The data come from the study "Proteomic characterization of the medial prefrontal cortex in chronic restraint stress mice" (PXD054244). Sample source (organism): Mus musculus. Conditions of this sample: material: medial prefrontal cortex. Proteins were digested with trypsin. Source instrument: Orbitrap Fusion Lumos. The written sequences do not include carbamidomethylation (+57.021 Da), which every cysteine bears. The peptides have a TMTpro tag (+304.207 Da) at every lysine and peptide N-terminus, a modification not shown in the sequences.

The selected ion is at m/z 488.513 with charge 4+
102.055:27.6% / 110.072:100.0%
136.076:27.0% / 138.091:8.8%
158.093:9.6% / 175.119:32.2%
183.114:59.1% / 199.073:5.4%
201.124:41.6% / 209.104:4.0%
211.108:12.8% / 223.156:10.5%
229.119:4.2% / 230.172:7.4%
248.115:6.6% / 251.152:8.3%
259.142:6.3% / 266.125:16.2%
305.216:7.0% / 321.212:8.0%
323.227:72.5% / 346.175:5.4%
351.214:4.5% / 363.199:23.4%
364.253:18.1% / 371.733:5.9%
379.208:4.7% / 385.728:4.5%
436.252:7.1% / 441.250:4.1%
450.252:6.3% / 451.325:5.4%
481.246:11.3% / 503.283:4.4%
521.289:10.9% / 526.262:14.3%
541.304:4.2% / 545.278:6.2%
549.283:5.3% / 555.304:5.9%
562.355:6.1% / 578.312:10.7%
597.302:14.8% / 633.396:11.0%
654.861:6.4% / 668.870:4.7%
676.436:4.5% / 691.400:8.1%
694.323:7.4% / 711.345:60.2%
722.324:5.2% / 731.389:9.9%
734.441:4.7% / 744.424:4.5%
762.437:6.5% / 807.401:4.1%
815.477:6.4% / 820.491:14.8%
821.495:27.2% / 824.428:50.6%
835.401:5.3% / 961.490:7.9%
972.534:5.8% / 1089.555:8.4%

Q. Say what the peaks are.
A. 175.119 -> y1, 363.199 -> y3, 526.262 -> y4, 597.302 -> y5, 711.345 -> y6, 824.428 -> y7, 961.490 -> y8, 481.246 -> y8 2+, 1089.555 -> y10, 545.278 -> y10 2+, 158.093 -> y1-NH3, 259.142 -> y2-NH3, 346.175 -> y3-NH3, 694.323 -> y6-NH3, 807.401 -> y7-NH3, 731.389 -> b4-H2O, 972.534 -> b7-H2O, 555.304 -> b8-H2O 2+, 668.870 -> b10-H2O 2+, 183.114 -> internal SI-H2O, 201.124 -> internal SI, 209.104 -> internal AH, 211.108 -> internal VE-H2O, 223.156 -> internal HL-CO, 229.119 -> internal VE, 251.152 -> internal HL, 266.125 -> internal GAH, 379.208 -> internal IGAH, 102.055 -> immonium E, 110.072 -> immonium H, 136.076 -> immonium Y, 305.216 -> tag ion

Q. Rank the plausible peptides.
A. EVESIGAHLNAYSTR
Probability correct: 0.99

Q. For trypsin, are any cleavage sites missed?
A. No missed sites.

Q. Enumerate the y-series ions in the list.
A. y1, y3, y4, y5, y6, y7, y8 and y10.

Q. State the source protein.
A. Cytochrome b-c1 complex subunit 1, mitochondrial (Uqcrc1, Q9CZ13), residues 112 to 126.